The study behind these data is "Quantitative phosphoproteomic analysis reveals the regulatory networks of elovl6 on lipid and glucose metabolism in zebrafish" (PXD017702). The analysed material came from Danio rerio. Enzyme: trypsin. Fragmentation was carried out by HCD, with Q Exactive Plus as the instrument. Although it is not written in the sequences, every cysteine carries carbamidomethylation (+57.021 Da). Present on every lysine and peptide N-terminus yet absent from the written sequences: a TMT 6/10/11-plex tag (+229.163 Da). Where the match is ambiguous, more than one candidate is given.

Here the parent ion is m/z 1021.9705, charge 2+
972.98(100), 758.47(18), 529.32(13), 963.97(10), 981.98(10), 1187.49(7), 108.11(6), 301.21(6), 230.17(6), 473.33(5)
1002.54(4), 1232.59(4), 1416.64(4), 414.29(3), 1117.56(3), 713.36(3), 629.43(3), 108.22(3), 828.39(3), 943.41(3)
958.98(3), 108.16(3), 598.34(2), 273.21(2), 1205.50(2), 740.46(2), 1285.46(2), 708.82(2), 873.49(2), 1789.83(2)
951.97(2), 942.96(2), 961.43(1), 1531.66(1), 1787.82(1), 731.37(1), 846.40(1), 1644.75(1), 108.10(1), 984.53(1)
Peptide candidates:
1. ALDS(+79.97)DDDEDERPK | 99%
Cleavages seen: 10 of 12
Marked peaks: y2 473.33; y3 629.43; y4 758.47; y5 873.49; y6 1002.54; y7 1117.56; y8 1232.59; b1 301.21; b2 414.29; b3 529.32; b9 1285.46; y4-H2O 740.46; y6-H2O 984.53; y10-H3PO4 1416.64; y10-H3PO4^2 708.82; y11-H3PO4 1531.66; y12-H3PO4 1644.75; b4-H3PO4 598.34; b5-H3PO4 713.36; b6-H3PO4 828.39; b7-H3PO4 943.41; b9-H3PO4 1187.49; a1 273.21; precursor-H3PO4^2 972.98; intact tag 230.17